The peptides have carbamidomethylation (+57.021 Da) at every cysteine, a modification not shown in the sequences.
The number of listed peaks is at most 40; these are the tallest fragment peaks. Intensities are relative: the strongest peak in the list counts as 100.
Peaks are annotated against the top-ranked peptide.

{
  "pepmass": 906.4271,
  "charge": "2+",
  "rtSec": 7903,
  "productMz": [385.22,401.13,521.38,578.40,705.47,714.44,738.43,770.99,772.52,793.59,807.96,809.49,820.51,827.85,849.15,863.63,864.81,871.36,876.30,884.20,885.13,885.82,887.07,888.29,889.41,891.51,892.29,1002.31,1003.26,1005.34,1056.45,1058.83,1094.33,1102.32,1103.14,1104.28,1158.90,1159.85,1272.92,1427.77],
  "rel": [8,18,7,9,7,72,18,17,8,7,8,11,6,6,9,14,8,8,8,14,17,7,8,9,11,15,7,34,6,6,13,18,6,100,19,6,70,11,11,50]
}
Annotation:
- 385.22: b3
- 521.38: y4
- 578.40: y5
- 705.47: y12-H2O++
- 714.44: y12++
- 738.43: y6
- 770.99: y13++
- 772.52: b6-NH3
- 809.49: y7
- 820.51: y14++
- 1427.77: y12
Sequence: (+43.01)-EVIPCFLTACGPNYK
Confidence: very likely, 85%
Other candidates: none found
Modifications: carbamylation on the N-terminus; Theoretical neutral mass: 1810.8382 Da; Share of listed intensity explained: 31%; Bonds covered: 7 of 14; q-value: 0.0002; Protein match: Sirohydrochlorin ferrochelatase (sirB, O34632); Protein positions: 160-174; Neutral mass: 1810.840 Da; Order taken from the database: P4-T8, P12-K15

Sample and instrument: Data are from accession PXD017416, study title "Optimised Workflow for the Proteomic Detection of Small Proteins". The sample was sourced from Bacillus subtilis subsp. subtilis str. 168. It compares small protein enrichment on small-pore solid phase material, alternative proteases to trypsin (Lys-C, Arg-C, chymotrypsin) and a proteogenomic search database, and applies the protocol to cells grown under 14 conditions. Conditions of this sample: strain: 168 trp+; material: cells; extract: Lys-C digest; method: LTQ Orbitrap Elite, CID. The proteins had been digested by trypsin. Precursor fragmentation: CID. Fragment m/z values are accurate only to about 0.5.